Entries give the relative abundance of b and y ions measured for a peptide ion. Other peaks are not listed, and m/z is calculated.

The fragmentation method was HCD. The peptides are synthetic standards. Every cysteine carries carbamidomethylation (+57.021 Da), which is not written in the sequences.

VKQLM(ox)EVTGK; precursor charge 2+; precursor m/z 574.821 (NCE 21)
147.113  11 <y1>
204.134  31 <y2>
228.171  65 <b2>
305.182  29 <y3>
356.229  20 <b3>
404.250  11 <y4>
461.239  12 <y8 2+>
469.313  10 <b4>
525.287  39 <y9 2+>
533.293  11 <y5>
616.349  4 <b5>
680.328  17 <y6>
745.391  10 <b6>
793.412  34 <y7>
844.460  16 <b7>
921.471  100 <y8>
945.507  23 <b8>
1002.529  9 <b9>

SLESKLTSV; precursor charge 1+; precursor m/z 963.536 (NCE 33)
201.123  71 <b2>
205.118  4 <y2>
306.166  5 <y3>
330.166  46 <b3>
417.198  35 <b4>
545.293  30 <b5>
547.345  11 <y5>
634.377  16 <y6>
658.377  100 <b6>
759.425  37 <b7>
763.420  6 <y7>
846.457  12 <b8>

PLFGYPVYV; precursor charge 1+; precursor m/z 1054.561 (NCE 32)
211.144  65 <b2>
281.150  84 <y2>
358.213  34 <b3>
415.234  81 <b4>
477.271  100 <y4>
578.297  77 <b5>
640.334  17 <y5>
675.350  26 <b6>
774.419  21 <b7>
937.482  10 <b8>

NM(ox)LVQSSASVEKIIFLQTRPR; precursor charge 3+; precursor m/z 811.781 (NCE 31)
175.119  7 <y1>
262.086  100 <b2>
272.172  6 <y2>
375.170  47 <b3>
474.238  9 <b4>
602.297  1 <b5>
636.401  3 <y10 2+>
750.456  2 <y12 2+>
793.972  4 <y13 2+>
829.491  5 <y14 2+>
873.007  11 <y15 2+>
916.523  30 <y16 2+>
917.532  32 <y7>
980.552  47 <y17 2+>
1030.087  24 <y18 2+>
1086.629  15 <y19 2+>

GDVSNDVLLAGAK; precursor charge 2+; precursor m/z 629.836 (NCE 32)
147.113  9 <y1>
173.056  10 <b2>
218.150  5 <y2>
272.124  19 <b3>
275.171  30 <y3>
346.208  45 <y4>
359.156  10 <b4>
450.761  1 <y9 2+>
459.293  36 <y5>
473.199  1 <b5>
543.811  1 <y11 2+>
572.377  50 <y6>
588.226  3 <b6>
671.445  32 <y7>
687.294  1 <b7>
786.472  39 <y8>
800.378  1 <b8>
900.515  48 <y9>
987.547  100 <y10>
1086.615  5 <y11>

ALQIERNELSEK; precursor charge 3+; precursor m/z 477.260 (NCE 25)
147.113  2 <y1>
185.128  12 <b2>
238.639  1 <y4 2+>
276.155  1 <y2>
313.187  4 <b3>
356.211  1 <b6 2+>
363.187  3 <y3>
413.233  1 <b7 2+>
426.271  1 <b4>
438.233  2 <y7 2+>
476.271  2 <y4>
477.754  1 <b8 2+>
502.754  8 <y8 2+>
555.314  1 <b5>
559.296  36 <y9 2+>
605.314  1 <y5>
623.325  100 <y10 2+>
642.333  1 <b11 2+>
679.867  7 <y11 2+>
719.357  1 <y6>
875.458  1 <y7>
954.500  1 <b8>
1004.501  1 <y8>
1067.584  1 <b9>

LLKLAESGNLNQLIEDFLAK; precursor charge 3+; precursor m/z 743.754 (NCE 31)
147.113  16 <y1>
218.150  17 <y2>
227.175  26 <b2>
331.234  17 <y3>
463.769  9 <b9 2+>
468.354  13 <b4>
478.302  18 <y4>
539.392  9 <b5>
577.332  8 <b11 2+>
593.329  21 <y5>
595.824  8 <y10 2+>
641.362  20 <b12 2+>
668.434  11 <b6>
722.372  68 <y6>
812.488  11 <b8>
835.456  100 <y7>
926.531  38 <b9>
948.540  50 <y8>
1039.615  16 <b10>
1076.599  17 <y9>
1190.642  20 <y10>
1281.716  8 <b12>

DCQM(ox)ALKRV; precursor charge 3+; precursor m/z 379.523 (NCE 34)
118.086  6 <y1>
201.645  6 <y3 2+>
258.187  22 <y4 2+>
274.187  51 <y2>
276.065  23 <b2>
293.705  48 <y5 2+>
367.223  92 <y6 2+>
402.282  100 <y3>
404.123  5 <b3>
431.252  35 <y7 2+>
511.268  16 <y8 2+>
515.366  41 <y4>
551.159  3 <b4>
586.404  58 <y5>
733.439  8 <y6>

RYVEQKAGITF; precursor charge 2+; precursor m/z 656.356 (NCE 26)
166.086  8 <y1>
267.134  67 <y2>
320.172  5 <b2>
402.722  4 <b6 2+>
419.240  27 <b3>
437.239  4 <y4>
438.240  15 <b7 2+>
466.751  24 <b8 2+>
508.277  21 <y5>
523.293  70 <b9 2+>
548.283  47 <b4>
573.817  100 <b10 2+>
636.372  8 <y6>
676.341  72 <b5>
764.430  15 <y7>
804.436  52 <b6>
875.473  42 <b7>
932.495  17 <b8>
1045.579  50 <b9>
1155.604  7 <y10>

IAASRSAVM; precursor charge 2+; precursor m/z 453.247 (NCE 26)
150.058  29 <y1>
185.128  37 <b2>
249.127  7 <y2>
256.166  3 <b3>
293.669  1 <b6 2+>
329.188  8 <b7 2+>
343.198  1 <b4>
361.187  1 <y7 2+>
378.722  5 <b8 2+>
396.705  1 <y8 2+>
407.196  1 <y4>
499.299  2 <b5>
563.297  2 <y5>
586.331  1 <b6>
650.329  13 <y6>
657.368  24 <b7>
721.366  100 <y7>
756.436  38 <b8>
792.403  57 <y8>

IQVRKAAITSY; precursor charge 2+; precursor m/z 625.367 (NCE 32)
182.081  100 <y1>
242.150  25 <b2>
269.113  59 <y2>
370.161  10 <y3>
440.790  10 <b8 2+>
497.319  8 <b4>
534.830  12 <b10 2+>
696.452  11 <b6>
767.489  53 <b7>
880.573  65 <b8>
981.620  18 <b9>
1008.584  12 <y9>

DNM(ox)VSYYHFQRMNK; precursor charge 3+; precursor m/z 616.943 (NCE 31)
147.113  18 <y1>
230.077  22 <b2>
261.156  3 <y2>
377.113  26 <b3>
412.216  2 <y6 2+>
480.745  23 <y7 2+>
548.297  2 <y4>
562.277  18 <y8 2+>
643.809  19 <y9 2+>
676.356  13 <y5>
687.325  100 <y10 2+>
736.859  48 <y11 2+>
810.377  15 <y12 2+>
823.424  26 <y6>
960.483  13 <y7>
1123.547  7 <y8>